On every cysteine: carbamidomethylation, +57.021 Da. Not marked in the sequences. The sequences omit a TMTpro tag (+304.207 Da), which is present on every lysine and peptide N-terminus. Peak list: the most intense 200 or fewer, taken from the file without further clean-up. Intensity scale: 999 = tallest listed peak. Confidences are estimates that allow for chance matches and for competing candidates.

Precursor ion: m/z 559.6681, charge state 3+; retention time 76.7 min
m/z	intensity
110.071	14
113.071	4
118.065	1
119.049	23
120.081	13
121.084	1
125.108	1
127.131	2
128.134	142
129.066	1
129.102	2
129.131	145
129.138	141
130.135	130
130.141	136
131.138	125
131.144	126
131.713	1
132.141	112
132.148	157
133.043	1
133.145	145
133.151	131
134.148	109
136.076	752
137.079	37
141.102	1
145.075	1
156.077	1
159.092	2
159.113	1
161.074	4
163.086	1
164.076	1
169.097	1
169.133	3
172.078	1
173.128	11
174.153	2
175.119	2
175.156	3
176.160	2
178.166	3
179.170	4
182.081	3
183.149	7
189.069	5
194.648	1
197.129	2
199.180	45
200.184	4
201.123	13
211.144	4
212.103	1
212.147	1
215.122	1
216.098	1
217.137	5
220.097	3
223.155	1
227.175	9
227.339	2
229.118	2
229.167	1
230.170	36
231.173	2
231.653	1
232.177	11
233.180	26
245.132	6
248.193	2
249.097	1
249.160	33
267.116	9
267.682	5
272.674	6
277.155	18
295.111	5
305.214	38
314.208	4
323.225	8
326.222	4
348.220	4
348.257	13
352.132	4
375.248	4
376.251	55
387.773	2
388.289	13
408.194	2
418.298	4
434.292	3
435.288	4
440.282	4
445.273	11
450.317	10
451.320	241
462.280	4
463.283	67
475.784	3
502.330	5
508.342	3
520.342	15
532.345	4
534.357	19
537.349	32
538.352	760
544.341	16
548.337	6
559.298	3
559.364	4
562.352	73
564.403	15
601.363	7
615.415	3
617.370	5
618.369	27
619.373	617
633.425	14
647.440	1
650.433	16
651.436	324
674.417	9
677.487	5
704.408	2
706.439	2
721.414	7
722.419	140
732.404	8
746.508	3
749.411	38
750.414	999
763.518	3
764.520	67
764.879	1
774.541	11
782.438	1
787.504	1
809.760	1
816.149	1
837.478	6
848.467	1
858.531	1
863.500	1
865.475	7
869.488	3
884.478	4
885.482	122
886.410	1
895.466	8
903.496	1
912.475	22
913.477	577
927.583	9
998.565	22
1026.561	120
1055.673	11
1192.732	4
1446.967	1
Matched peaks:
y(1) +K	451.320
y(2) +S	538.352
y(3) +I	651.436
y(3)^2	326.222
y(4) +L	764.520
y(5) +Y	927.583
b(1) +A	376.251
b(2) +S	463.283
b(3) +V	562.352
b(4) +G	619.373
b(5) +M	750.414
b(6) +Y	913.477
b(7) +L	1026.561
y(1)-NH3	434.292
y(2)-H2O	520.342
y(3)-H2O	633.425
y(4)-H2O	746.508
b(2)-H2O	445.273
b(3)-H2O	544.341
b(4)-H2O	601.363
b(5)-H2O	732.404
b(6)-H2O	895.466
a(1)	348.257
a(2)	435.288
a(3)	534.357
a(5)	722.419
a(6)	885.482
a(7)	998.565
internal GM-CO	161.074
internal IS-CO	173.128
internal GM	189.069
internal LI-CO	199.180
internal IS	201.123
internal LI	227.175
internal YL-CO	249.160
internal MY-CO	267.116
internal YL	277.155
internal MY	295.111
internal LIS	314.208
internal GMY	352.132
internal MYL	408.194
imm Y	136.076
cleaved tag	305.214
reporter	127.131
reporter	128.134
reporter	129.131
reporter	129.138
reporter	130.135
reporter	130.141
reporter	131.138
reporter	131.144
reporter	132.141
reporter	132.148
reporter	133.145
reporter	133.151
reporter	134.148
imm Y isotope	137.079
internal LI-CO isotope	200.184
Candidates, best first: {"ASVGMYLISK": "99%"}
Mods: only the fixed ones; Formula: C64[13C]14H131N13[15N]4O20S; Error: -0.2 ppm; Explained intensity: 93%; Bond coverage: 9 of 9; Protein: Asparagine synthetase [glutamine-hydrolyzing] (Asns, P49088); Species: Rattus norvegicus; Measured neutral mass: 1675.982 Da

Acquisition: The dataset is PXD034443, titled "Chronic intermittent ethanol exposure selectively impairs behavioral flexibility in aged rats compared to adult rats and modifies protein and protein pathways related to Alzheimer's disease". Source organism: Rattus norvegicus. Protein cleavage by trypsin. Measurements were performed with Q Exactive HF as the instrument.